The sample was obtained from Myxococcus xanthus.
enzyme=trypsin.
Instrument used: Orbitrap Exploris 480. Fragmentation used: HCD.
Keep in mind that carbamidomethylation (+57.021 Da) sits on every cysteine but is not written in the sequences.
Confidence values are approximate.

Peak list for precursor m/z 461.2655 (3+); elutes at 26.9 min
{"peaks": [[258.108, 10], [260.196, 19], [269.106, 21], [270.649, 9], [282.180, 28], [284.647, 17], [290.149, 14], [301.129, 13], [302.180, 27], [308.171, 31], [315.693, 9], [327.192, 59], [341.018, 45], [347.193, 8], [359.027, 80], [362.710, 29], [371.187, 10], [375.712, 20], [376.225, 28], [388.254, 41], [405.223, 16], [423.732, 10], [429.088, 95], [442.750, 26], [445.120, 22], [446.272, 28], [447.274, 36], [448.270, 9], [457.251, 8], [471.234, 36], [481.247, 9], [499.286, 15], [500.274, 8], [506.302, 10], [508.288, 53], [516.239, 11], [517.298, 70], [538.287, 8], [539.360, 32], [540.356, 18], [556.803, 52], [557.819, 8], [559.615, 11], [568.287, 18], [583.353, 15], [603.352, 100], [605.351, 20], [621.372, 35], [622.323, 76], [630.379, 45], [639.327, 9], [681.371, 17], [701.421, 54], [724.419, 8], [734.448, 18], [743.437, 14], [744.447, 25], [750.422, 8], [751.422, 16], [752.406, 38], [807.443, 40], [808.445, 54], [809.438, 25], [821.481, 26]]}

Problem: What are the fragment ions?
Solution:
y2 +LK	260.196
y4 +GA	388.254
y5 +E	517.298
y6 +L	630.379
y6^2	315.693
y7 +A	701.421
b3 +GIH	308.171
b4 +Y	471.234
b5 +P	568.287
b5^2	284.647
b6 +I	681.371
b7 +A	752.406
y5-18	499.286
y5-17	500.274
y9-18^2	447.274
internal-EGA	258.108
internal-PIA	282.180

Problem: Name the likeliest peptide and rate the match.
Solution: {"GIHYPIALEGALK": "firm"}

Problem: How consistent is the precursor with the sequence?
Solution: Using the theoretical m/z of 461.2661, one obtains an error of -1.3 ppm.

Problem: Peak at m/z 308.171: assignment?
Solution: Identity of m/z 308.171: b3 - the first 3 residues (GIH), charge 1+.

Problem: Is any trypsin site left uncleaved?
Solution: No.

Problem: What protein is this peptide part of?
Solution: Glutamine--fructose-6-phosphate aminotransferase [isomerizing] (glmS, Q1DF02), residues 501 to 513.